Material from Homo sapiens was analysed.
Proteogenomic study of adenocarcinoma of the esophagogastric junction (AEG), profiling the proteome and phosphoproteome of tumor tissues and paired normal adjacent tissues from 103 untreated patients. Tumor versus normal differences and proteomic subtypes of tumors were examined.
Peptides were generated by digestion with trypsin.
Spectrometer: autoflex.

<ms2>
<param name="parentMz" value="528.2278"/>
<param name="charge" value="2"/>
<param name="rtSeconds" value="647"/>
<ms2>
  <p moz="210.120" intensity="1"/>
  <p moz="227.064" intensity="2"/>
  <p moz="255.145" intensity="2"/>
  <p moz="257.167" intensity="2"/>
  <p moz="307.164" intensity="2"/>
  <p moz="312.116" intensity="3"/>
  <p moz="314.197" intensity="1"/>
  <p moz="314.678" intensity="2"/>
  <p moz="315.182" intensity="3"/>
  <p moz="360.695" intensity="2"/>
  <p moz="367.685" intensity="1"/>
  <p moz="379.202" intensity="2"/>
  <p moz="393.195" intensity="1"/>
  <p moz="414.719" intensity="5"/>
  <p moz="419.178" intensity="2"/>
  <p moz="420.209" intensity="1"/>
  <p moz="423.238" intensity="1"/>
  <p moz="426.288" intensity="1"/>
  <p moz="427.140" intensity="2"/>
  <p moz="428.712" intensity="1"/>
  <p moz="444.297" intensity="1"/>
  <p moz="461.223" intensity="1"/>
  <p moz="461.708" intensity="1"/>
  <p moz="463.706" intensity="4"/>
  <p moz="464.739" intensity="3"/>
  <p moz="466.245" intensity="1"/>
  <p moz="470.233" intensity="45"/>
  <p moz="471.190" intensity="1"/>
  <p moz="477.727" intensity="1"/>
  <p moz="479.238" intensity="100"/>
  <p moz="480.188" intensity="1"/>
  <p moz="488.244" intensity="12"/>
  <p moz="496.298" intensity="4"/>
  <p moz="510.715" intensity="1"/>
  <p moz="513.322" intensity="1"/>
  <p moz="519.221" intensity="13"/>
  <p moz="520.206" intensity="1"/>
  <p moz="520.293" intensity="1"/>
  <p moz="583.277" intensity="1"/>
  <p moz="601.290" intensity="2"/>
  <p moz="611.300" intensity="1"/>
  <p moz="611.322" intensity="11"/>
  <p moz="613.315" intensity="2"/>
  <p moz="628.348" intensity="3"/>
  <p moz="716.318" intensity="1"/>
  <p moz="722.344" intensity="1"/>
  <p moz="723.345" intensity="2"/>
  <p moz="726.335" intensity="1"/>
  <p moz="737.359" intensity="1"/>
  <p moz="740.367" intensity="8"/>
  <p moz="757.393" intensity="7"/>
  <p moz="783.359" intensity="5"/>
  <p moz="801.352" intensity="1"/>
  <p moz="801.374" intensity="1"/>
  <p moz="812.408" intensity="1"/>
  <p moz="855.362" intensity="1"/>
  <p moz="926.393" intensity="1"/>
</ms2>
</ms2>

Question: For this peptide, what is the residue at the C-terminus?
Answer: R = arginine.

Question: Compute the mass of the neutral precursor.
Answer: 1054.441 Da = 2 × (m/z − 1.00728).

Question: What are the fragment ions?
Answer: y3 444.297 | y4 611.300 | y5 726.335 | y6 855.362 | y7 926.393 | y7++ 463.706 | y2-NH3 314.197 | y3-H2O 426.288 | y4-H3PO4 513.322 | y4-H3PO4++ 257.167 | y5-H3PO4 628.348 | y5-H3PO4++ 314.678 | y6-H3PO4 757.393 | y6-H3PO4++ 379.202 | y6-H2O++ 419.178 | y7-H3PO4++ 414.719 | b3-H2O 312.116 | b4-H2O 427.140 | b7-H3PO4 783.359 | precursor-H3PO4++ 479.238 | precursor-H2O++ 519.221

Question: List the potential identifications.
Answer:
1. EAEDS(+79.97)LRR	0.99

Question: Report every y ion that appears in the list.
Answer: y3, y4, y5, y6 and y7.

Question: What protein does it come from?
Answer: Asparagine--tRNA ligase, cytoplasmic (NARS1, O43776), residues 84 to 91.

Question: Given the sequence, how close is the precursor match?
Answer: The error is -3.2 ppm relative to the theoretical m/z of 528.2295.

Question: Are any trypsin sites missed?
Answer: The missed-cleavage count is 1, with no cut after R7.